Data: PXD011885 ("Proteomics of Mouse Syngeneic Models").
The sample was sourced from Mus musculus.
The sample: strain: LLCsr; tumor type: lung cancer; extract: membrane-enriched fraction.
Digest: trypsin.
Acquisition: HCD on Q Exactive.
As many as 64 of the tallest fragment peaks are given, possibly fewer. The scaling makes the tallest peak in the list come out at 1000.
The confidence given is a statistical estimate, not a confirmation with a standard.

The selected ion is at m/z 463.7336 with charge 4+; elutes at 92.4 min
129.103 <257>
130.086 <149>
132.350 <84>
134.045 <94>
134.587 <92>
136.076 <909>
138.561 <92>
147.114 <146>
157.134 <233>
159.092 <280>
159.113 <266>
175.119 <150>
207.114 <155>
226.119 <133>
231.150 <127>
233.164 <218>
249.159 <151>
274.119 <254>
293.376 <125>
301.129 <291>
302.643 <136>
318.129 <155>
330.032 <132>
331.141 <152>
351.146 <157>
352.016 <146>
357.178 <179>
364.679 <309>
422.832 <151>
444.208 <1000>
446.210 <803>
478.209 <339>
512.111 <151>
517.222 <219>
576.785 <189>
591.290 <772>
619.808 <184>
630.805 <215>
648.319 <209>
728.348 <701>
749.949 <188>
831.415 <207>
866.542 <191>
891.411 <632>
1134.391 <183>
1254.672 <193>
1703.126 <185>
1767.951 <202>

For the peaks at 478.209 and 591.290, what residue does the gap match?
Gap of 113.081 observed, consistent with residue mass 113.084 for leucine or isoleucine (L/I).

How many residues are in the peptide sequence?
Peptide length = 16 residues.

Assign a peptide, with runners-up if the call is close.
DKEALGSFIYHLC(cam)NGK (prob. 0.99)

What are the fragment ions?
129.103  y1-H2O+
130.086  y1-NH3+
136.076  imm Y
147.114  y1+
226.119  b2-H2O+
274.119  LC(cam) internal
301.129  YH internal
364.679  y6++
444.208  b4+
446.210  y7++
478.209  y4+
591.290  y5+
619.808  y10++
648.319  y11++
728.348  y6+
891.411  y7+

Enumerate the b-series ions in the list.
b4.

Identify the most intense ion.
The peak at m/z 444.208 is assigned to b4+, which represents the first 4 residues (DKEA), charge 1+.

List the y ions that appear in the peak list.
y1, y4, y5, y6, y7, y10 and y11.